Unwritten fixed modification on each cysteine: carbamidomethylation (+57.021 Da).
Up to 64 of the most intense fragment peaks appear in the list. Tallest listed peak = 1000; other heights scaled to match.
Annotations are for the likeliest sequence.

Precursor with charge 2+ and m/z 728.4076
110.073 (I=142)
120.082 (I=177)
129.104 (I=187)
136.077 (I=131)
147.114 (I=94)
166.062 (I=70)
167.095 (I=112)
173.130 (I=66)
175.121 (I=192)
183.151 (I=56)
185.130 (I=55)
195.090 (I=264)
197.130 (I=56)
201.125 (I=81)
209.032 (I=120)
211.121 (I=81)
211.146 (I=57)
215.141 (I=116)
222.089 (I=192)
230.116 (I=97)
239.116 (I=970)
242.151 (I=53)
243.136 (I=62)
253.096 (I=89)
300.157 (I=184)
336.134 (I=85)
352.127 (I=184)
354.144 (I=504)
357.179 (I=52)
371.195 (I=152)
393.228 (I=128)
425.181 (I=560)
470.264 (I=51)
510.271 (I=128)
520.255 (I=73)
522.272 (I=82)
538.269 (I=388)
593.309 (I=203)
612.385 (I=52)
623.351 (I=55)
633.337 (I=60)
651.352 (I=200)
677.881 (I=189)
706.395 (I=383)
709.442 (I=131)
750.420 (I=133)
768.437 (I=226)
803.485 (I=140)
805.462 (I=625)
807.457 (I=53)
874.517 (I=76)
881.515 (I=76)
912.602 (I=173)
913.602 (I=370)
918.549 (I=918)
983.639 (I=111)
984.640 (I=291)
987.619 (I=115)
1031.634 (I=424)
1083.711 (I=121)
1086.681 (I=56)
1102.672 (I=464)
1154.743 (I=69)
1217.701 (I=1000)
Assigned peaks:
| m/z | ion |
|---|---|
| 110.073 | immonium H |
| 120.082 | immonium F |
| 175.121 | y1 |
| 185.130 | internal-AI |
| 211.121 | a2 |
| 239.116 | b2 |
| 253.096 | internal-HD |
| 300.157 | internal-DAI |
| 336.134 | b3-H2O |
| 354.144 | b3 |
| 393.228 | y3 |
| 425.181 | b4 |
| 510.271 | a5 |
| 520.255 | b5-H2O |
| 522.272 | y4 |
| 538.269 | b5 |
| 593.309 | y5 |
| 633.337 | b6-H2O |
| 651.352 | b6 |
| 677.881 | y12²⁺ |
| 706.395 | y6 |
| 750.420 | b7 |
| 805.462 | y7 |
| 918.549 | y8 |
| 1031.634 | y9 |
| 1102.672 | y10 |
| 1217.701 | y11 |
Possible identities:
1) THDAILVIAEAFR (prob. 0.99)
Calculated monoisotopic mass: 1454.7882 Da | Precursor error: +8.6 ppm | Intensity explained: 66% | Cleavages seen: 11 of 12 | Protein match: Glutamate receptor 3 (GRIA3, P42263) | Species: Homo sapiens | Precursor neutral mass: 1454.801 Da | Order not shown by the fragments: A11-F12

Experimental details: Derived from Homo sapiens. Fragmentation technique: HCD.